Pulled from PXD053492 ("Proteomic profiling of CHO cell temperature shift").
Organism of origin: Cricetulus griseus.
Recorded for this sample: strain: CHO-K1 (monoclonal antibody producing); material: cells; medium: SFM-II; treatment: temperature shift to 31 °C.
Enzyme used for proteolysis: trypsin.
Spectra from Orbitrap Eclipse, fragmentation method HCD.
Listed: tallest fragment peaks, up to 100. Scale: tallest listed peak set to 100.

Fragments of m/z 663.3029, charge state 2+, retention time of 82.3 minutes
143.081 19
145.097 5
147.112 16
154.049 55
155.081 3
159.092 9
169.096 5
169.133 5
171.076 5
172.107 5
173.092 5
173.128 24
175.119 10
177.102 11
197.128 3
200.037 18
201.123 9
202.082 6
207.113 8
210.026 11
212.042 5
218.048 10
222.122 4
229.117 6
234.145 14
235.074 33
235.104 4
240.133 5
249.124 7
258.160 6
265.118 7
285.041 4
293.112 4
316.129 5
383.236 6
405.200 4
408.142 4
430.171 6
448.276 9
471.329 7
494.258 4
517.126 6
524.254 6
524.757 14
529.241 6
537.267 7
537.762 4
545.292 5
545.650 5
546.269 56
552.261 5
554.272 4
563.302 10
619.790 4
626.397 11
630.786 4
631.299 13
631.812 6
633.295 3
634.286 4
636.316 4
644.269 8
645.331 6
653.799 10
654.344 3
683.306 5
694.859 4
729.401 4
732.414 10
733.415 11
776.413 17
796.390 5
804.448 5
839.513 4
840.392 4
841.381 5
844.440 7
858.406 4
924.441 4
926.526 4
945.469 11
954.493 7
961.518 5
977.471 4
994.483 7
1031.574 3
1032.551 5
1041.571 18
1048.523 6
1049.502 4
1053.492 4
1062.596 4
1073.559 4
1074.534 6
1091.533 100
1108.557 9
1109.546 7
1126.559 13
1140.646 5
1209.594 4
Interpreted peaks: 147.112 [y1 +K], 234.145 [y2 +S], 448.276 [y4 +TL], 563.302 [y5 +D], 776.413 [y7 +NV], 994.483 [y8 +W[Dioxidation]], 1091.533 [y9 +P], 546.269 [y9²⁺], 619.790 [y10²⁺ +M[Oxidation]], 235.074 [b2 +SM[Oxidation]], 545.292 [y5-H2O], 537.267 [y9-H2O²⁺], 537.762 [y9-NH3²⁺], 171.076 [b2-CH4SO], 430.171 [internal-PW[Dioxidation]N], 529.241 [internal-PW[Dioxidation]NV], 644.269 [internal-PW[Dioxidation]NVD], 159.092 [imm(W)]
Candidate: SM[Oxidation]PW[Dioxidation]NVDTLSK
Conf.: fairly high
Lower-ranked matches: none close
Elemental formula: C56H88N14O21S; Calculated monoisotopic mass: 1324.5969 Da; Matched intensity: 35%; Cleavages seen: 8 of 10; Observed mass: 1324.591 Da; Order not shown by the fragments: N5-V6, T8-L9